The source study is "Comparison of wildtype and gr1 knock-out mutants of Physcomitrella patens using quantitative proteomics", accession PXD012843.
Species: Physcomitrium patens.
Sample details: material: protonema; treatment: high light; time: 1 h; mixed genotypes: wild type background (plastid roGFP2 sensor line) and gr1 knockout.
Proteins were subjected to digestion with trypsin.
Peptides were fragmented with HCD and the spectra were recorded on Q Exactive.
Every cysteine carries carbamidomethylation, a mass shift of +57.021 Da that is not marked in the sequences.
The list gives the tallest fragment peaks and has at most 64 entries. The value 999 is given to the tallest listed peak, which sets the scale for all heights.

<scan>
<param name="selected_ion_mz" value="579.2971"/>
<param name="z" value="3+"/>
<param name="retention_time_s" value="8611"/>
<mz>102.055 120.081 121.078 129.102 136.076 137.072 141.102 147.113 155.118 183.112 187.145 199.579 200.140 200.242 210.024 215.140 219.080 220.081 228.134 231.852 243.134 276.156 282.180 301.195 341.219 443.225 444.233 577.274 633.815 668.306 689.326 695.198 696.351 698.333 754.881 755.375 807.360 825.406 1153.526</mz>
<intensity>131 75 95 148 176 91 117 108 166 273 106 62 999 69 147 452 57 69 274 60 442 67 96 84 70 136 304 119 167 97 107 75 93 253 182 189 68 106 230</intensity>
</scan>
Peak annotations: 147.113 [y1 +K]; 276.156 [y2 +E]; 696.351 [y5 +YEK]; 825.406 [y6 +E]; 1153.526 [y9 +AEQ]; 577.274 [y9++]; 633.815 [y10++ +I]; 698.333 [y11++ +E]; 754.881 [y12++ +I]; 228.134 [b2 +NL]; 341.219 [b3 +I]; 129.102 [y1-H2O]; 689.326 [y11-H2O++]; 200.140 [a2]; 215.140 [int IE-CO]; 243.134 [int IE]; 102.055 [imm E]; 136.076 [imm Y]
Proposed sequence: NLIEIAEQEYEKEK
Match confidence: almost certain
Competing matches: none found
PTMs: none
Calculated monoisotopic mass: 1734.8676 Da
Precursor error: +1.1 ppm
Backbone bonds with an ion: 8 of 13
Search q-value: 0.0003
Observed mass: 1734.869 Da
Stretches of unproven order: N1-L2, A6-Q8, Y10-K12